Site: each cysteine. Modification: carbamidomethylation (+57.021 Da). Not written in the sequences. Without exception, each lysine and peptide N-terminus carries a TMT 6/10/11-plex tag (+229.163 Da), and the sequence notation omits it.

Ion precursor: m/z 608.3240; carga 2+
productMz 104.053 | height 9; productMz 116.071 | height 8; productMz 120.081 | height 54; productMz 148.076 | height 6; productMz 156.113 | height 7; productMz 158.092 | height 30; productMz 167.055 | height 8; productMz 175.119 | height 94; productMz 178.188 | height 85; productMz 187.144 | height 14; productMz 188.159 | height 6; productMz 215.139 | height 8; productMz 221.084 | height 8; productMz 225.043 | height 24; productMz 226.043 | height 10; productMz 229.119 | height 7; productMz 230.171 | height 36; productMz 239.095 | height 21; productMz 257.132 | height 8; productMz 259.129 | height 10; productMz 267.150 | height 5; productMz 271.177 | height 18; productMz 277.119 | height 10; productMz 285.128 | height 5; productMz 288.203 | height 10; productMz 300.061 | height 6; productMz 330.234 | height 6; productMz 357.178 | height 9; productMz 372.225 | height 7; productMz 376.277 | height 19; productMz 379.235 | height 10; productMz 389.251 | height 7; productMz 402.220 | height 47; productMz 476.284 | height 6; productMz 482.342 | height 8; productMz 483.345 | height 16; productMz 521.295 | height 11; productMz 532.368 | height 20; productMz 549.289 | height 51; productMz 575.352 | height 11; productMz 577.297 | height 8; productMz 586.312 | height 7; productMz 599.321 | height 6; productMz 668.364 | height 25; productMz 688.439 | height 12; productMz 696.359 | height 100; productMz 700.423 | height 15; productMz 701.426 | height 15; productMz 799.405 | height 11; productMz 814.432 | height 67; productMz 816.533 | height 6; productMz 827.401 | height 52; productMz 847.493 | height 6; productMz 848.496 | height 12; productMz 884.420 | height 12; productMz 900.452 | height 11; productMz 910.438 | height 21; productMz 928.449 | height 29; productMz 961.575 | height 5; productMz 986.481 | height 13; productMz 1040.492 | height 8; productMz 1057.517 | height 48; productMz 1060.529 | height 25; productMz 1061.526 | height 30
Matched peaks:
ion	m/z
y1 +R	175.119
y2 +L	288.203
y3 +T	389.251
y6 +FFM	814.432
b2 +GD	402.220
b3 +F	549.289
b4 +F	696.359
b5 +M	827.401
b6 +T	928.449
y1-NH3	158.092
y2-NH3	271.177
y3-NH3	372.225
b6-H2O	910.438
a3	521.295
a4	668.364
a5	799.405
a6	900.452
parent-H2O++	599.321
internal-TL-CO	187.144
internal-TL	215.139
imm. M	104.053
imm. F	120.081
cleaved tag	230.171
Candidate peptides:
  GDFFMTLR: almost certain
Modifications: only the fixed ones | Calculated monoisotopic mass: 1214.6321 Da | Precursor mass error: +1.1 ppm | Cleavages seen: 6 of 7 | Observed mass: 1214.633 Da

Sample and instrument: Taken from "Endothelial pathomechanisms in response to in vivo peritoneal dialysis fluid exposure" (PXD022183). Sample source (organism): Homo sapiens. The enzyme used for digestion was trypsin. Which instrument and fragmentation? Q Exactive and HCD.